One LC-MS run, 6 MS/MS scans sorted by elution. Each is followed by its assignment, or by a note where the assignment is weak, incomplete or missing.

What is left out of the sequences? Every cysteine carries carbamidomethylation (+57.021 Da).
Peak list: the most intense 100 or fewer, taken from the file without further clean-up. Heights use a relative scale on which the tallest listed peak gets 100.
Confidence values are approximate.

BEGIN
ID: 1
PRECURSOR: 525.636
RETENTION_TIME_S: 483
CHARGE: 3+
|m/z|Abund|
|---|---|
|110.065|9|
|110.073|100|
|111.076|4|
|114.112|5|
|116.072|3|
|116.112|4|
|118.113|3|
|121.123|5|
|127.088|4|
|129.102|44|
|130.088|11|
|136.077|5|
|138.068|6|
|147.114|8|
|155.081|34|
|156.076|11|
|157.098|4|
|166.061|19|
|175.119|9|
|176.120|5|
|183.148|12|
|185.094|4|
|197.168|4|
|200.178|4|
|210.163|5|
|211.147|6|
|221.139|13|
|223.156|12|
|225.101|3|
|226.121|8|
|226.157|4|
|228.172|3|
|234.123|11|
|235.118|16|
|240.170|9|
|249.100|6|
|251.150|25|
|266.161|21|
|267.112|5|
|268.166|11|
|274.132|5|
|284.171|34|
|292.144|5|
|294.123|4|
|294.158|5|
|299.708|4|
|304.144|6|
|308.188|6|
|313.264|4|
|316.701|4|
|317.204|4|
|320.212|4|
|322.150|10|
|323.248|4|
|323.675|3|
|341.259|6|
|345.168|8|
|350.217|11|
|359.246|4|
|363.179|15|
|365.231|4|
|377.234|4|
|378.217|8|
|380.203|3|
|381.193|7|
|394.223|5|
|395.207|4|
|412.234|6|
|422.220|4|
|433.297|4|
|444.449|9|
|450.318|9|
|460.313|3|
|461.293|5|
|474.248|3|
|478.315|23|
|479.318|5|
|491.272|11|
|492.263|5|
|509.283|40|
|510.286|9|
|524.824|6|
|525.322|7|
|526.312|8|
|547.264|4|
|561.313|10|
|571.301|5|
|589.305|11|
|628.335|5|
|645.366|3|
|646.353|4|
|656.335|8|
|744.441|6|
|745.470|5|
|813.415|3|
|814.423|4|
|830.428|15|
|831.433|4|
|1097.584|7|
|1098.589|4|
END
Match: KVIHPGLPSHPQHK, probability 0.99
Monoisotopic mass: 1573.8841 Da
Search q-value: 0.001
What each peak is:
147.114,y1+
284.171,y2+
412.234,y3+
509.283,y4+
646.353,y5+
323.675,y5++
830.428,y7+
1097.584,y10+
228.172,b2+
341.259,b3+
478.315,b4+
316.701,b6++
745.470,b7+
129.102,y1-H2O+
130.088,y1-NH3+
266.161,y2-H2O+
394.223,y3-H2O+
395.207,y3-NH3+
491.272,y4-H2O+
492.263,y4-NH3+
813.415,y7-NH3+
210.163,b2-H2O+
211.147,b2-NH3+
323.248,b3-H2O+
460.313,b4-H2O+
461.293,b4-NH3+
308.188,b6-NH3++
200.178,a2+
313.264,a3+
450.318,a4+
268.166,int. PGL
292.144,int. HPG
304.144,int. PSH-H2O
322.150,int. PSH
350.217,int. VIH
363.179,int. HPQ
547.264,int. PSHPQ
110.073,imm(H)
111.076,imm(H) isotope
479.318,b4+ isotope
510.286,y4+ isotope
831.433,y7+ isotope
1098.589,y10+ isotope

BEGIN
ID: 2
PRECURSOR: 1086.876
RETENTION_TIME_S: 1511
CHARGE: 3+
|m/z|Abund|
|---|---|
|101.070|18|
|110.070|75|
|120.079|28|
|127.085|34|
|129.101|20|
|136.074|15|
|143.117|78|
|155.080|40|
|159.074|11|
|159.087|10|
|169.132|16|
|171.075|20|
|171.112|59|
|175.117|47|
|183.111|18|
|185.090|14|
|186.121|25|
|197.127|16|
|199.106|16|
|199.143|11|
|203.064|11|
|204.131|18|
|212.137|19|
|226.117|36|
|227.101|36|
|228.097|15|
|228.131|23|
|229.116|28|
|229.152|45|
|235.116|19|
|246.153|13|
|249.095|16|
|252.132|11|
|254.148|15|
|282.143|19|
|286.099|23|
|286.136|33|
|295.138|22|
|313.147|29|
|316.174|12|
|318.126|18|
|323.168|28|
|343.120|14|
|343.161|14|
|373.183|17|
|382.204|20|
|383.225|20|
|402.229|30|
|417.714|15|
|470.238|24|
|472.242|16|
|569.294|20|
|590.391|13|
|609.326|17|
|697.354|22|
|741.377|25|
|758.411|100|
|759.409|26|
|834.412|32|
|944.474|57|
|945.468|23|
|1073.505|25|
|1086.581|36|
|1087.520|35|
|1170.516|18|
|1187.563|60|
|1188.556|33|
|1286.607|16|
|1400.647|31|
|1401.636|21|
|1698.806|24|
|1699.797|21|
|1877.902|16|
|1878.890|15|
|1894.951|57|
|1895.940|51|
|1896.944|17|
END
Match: GLDSTGPPQFVQHPVGQINVNEGEPTNVTAR, probability 0.90
Monoisotopic mass: 3257.6065 Da
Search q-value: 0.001
What each peak is:
175.117,y1+
246.153,y2+
758.411,y7+
944.474,y9+
1073.505,y10+
1187.563,y11+
1286.607,y12+
1400.647,y13+
1698.806,y16+
1894.951,y18+
171.112,b2+
286.136,b3+
741.377,y7-NH3+
1170.516,y11-NH3+
1877.902,y18-NH3+
143.117,a2+
252.132,int. GPP
254.148,int. PVG
295.138,int. PTN-H2O
313.147,int. PTN
323.168,int. PPQ
343.161,int. VNE
373.183,int. PQF
382.204,int. PVGQ
470.238,int. PPQF
101.070,imm(Q)
110.070,imm(H)
120.079,imm(F)
759.409,y7+ isotope
1188.556,y11+ isotope
1699.797,y16+ isotope
1878.890,y18-NH3+ isotope
1895.940,y18+ isotope
1896.944,y18+ 2nd isotope

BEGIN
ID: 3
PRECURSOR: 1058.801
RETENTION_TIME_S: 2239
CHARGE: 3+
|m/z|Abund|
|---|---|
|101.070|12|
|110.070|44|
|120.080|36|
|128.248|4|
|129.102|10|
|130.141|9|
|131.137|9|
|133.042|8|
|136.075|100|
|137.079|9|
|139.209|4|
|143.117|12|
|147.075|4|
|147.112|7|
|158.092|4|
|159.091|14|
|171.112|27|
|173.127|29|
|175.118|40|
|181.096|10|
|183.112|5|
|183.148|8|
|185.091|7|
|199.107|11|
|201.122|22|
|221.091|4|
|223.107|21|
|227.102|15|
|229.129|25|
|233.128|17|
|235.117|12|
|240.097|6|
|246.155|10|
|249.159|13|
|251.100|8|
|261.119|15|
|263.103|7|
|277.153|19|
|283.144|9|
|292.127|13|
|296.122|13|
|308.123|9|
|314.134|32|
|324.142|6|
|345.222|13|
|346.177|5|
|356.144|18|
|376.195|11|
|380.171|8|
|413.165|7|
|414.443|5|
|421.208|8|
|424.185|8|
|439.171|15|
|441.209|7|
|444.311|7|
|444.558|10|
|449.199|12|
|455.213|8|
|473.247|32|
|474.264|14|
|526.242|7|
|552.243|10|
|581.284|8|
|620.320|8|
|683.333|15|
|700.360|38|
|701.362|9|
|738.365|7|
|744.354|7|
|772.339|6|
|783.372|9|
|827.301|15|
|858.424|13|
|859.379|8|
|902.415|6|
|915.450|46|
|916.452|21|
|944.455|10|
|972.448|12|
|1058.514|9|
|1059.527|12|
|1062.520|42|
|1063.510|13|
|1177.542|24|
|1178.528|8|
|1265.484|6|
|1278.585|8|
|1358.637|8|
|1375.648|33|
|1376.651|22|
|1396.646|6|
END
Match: ISYGIDWHPYYQCDPTDFGGTPEEVAR isolated at M+1, probability 0.95
Monoisotopic mass: 3172.3873 Da
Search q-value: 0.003
What each peak is:
175.118,y1+
246.155,y2+
345.222,y3+
474.264,y4+
700.360,y6+
858.424,y8+
915.450,y9+
1062.520,y10+
1177.542,y11+
1278.585,y12+
1375.648,y13+
201.122,b2+
421.208,b4+
972.448,b8+
158.092,y1-NH3+
229.129,y2-NH3+
683.333,y6-NH3+
183.112,b2-H2O+
346.177,b3-H2O+
526.242,b9-H2O++
173.127,a2+
944.455,a8+
143.117,int. GI-CO
171.112,int. GI
181.096,int. PT-H2O
199.107,int. PT
221.091,int. YG
223.107,int. SY-CO
227.102,int. PE
233.128,int. PY-CO
235.117,int. HP
251.100,int. SY
261.119,int. PY
263.103,int. DF
292.127,int. YQ
296.122,int. DPT-H2O
308.123,int. SYG
314.134,int. DPT
324.142,int. WH
356.144,int. PEE
424.185,int. PYY
439.171,int. DWH
449.199,int. YGID
455.213,int. PEEV
552.243,int. PYYQ
827.301,int. PYYQCD
101.070,imm(Q)
110.070,imm(H)
120.080,imm(F)
133.042,imm(C(cam))
136.075,imm(Y)
159.091,imm(W)
137.079,imm(Y) isotope
701.362,y6+ isotope
916.452,y9+ isotope
1376.651,y13+ isotope

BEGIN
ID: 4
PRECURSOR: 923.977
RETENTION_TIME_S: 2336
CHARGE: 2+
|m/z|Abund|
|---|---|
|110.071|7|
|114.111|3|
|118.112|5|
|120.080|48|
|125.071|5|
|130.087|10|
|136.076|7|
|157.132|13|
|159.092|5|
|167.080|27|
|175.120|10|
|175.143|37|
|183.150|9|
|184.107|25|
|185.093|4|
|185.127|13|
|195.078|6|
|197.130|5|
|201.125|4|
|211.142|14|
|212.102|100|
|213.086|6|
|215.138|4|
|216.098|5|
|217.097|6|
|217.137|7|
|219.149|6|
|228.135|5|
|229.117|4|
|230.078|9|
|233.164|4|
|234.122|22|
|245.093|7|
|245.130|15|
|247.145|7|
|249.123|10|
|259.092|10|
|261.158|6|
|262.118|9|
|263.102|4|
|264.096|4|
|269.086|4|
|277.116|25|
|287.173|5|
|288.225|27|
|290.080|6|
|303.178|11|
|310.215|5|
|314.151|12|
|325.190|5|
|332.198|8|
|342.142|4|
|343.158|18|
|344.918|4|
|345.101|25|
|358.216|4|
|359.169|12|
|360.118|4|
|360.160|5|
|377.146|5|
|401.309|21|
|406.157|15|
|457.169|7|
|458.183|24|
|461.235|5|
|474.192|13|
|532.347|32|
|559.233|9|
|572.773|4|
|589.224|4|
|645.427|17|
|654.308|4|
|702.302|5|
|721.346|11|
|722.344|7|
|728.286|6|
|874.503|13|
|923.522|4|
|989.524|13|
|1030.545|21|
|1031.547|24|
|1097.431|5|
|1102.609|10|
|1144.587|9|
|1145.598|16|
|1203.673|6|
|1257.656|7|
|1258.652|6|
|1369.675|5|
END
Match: ALFEELNPLVSTTEQR, probability 0.85
Monoisotopic mass: 1845.9472 Da
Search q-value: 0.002
What each peak is:
175.120,y1+
303.178,y2+
721.346,y6+
1030.545,y9+
1144.587,y10+
1257.656,y11+
185.127,b2+
332.198,b3+
461.235,b4+
1369.675,y12-NH3+
157.132,a2+
120.080,imm(F)
722.344,y6+ isotope
1031.547,y9+ isotope
1258.652,y11+ isotope

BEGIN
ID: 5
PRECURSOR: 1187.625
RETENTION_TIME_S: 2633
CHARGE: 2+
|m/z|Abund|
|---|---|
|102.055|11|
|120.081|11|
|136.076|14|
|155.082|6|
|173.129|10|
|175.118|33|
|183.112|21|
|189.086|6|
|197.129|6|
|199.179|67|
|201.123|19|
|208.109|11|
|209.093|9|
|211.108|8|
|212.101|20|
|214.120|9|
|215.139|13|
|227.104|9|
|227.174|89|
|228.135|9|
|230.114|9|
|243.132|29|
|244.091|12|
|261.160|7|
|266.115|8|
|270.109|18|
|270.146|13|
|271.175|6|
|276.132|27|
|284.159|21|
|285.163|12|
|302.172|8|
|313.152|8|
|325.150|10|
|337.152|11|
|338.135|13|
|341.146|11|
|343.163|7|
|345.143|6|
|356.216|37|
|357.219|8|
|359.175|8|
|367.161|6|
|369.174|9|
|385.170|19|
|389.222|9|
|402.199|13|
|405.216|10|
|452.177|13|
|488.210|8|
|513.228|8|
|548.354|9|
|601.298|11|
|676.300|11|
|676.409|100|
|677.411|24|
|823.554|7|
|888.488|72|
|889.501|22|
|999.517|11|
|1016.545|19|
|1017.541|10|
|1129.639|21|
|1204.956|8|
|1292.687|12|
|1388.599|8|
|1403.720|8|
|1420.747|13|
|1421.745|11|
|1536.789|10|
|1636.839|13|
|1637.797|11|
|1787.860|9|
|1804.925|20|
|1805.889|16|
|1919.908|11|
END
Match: LLEVNPATDQYLQPDGAFLLR isolated at M+1, probability 0.95
Monoisotopic mass: 2372.2376 Da
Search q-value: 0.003
What each peak is:
175.118,y1+
548.354,y4+
676.409,y6+
888.488,y8+
1016.545,y9+
1129.639,y10+
1292.687,y11+
1420.747,y12+
1636.839,y14+
1804.925,y16+
227.174,b2+
356.216,b3+
271.175,y2-NH3+
999.517,y9-NH3+
1403.720,y12-NH3+
199.179,a2+
212.101,int. NP
215.139,int. LE-CO
243.132,int. LE
244.091,int. DQ
261.160,int. FL
270.109,int. PDG
270.146,int. PAT
276.132,int. GAF
341.146,int. QPD
385.170,int. PATD
488.210,int. PDGAF
513.228,int. PATDQ
601.298,int. PDGAFL
102.055,imm(E)
120.081,imm(F)
136.076,imm(Y)
357.219,b3+ isotope
677.411,y6+ isotope
1017.541,y9+ isotope
1421.745,y12+ isotope

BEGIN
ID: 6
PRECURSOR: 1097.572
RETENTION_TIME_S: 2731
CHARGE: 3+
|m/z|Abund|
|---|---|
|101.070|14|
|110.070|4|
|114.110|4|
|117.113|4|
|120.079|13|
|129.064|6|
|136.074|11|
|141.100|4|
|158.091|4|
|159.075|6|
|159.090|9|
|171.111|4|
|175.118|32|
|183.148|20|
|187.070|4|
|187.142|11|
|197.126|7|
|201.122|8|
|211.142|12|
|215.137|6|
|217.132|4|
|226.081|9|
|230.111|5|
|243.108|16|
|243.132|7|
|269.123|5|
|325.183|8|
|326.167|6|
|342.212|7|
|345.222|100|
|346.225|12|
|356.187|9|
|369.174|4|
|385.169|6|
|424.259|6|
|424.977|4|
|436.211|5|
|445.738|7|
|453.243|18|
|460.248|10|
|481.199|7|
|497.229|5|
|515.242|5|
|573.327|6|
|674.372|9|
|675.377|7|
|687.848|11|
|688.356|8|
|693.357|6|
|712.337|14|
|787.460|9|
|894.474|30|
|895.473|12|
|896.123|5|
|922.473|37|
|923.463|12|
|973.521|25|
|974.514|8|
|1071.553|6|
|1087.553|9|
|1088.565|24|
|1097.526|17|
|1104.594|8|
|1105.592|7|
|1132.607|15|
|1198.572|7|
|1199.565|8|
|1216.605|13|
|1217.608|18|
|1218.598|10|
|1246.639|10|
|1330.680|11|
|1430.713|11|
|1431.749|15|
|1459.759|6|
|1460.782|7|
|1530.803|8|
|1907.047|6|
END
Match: AGTGPDGRPIPLNQLADSVTIENGELTLDGLR isolated at M+1, probability 0.80; AGTGPDGRPIPLNQLADSVTIEN(+0.98)GELTLDGLR, probability 0.15
What each peak is for the first candidate:
175.118,y1+
345.222,y3+
460.248,y4+
573.327,y5+
674.372,y6+
787.460,y7+
973.521,y9+
1087.553,y10+
1216.605,y11+
1530.803,y29++
129.064,b2+
230.111,b3+
712.337,b8+
922.473,b10+
1132.607,b12+
1246.639,b13+
687.848,b14++
158.091,y1-NH3+
1199.565,y11-NH3+
269.123,b4-H2O+
481.199,b6-H2O+
101.070,a2+
894.474,a10+
159.075,int. GT
171.111,int. GL
183.148,int. PI-CO
187.070,int. AD
187.142,int. TI-CO
197.126,int. TI-H2O
201.122,int. VT
211.142,int. PI
215.137,int. TI
243.108,int. NQ
243.132,int. IE
325.183,int. PLN
356.187,int. LNQ
453.243,int. PLNQ
346.225,y3+ isotope
675.377,y6+ isotope
895.473,a10+ isotope
1088.565,y10+ isotope
1217.608,y11+ isotope

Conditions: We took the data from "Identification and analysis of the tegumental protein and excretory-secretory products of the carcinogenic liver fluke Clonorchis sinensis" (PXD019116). The study's record names Rattus norvegicus and Clonorchis sinensis. Sample conditions: time: adult stage. The proteins were cleaved with trypsin. Instrument of acquisition: LTQ Orbitrap Elite.